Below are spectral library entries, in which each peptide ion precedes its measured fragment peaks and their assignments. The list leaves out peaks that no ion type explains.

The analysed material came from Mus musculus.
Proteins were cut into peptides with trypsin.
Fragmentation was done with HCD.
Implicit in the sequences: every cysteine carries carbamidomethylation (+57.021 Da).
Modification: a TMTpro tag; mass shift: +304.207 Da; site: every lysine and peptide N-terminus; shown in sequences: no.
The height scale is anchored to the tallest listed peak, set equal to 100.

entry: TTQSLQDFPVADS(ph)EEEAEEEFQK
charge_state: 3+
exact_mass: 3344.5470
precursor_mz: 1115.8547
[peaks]
{1078.567, 100} b7
{451.319, 87} y1
{726.446, 55} y3
{722.399, 49} b4
{635.367, 49} b3
{579.377, 48} y2
{835.483, 41} b5
{1225.635, 40} b8
{855.487, 35} y4
{963.540, 28} b6
{704.389, 26} b4-H2O
{406.261, 25} b1
{169.133, 25} int(PV-CO)
{383.192, 21} int(PVAD)
{984.530, 19} y5
{1113.572, 19} y6
{120.080, 18} imm F
{507.309, 18} b2
{305.214, 18} intact tag
{1197.641, 18} a8
{197.128, 17} int(PV)
{259.092, 16} int(EE)
{562.350, 16} y2-NH3
{244.092, 16} int(QD)
{1184.608, 15} y7
{817.473, 13} b5-H2O
{807.487, 13} a5
{268.165, 12} int(PVA)
P(correct): 99%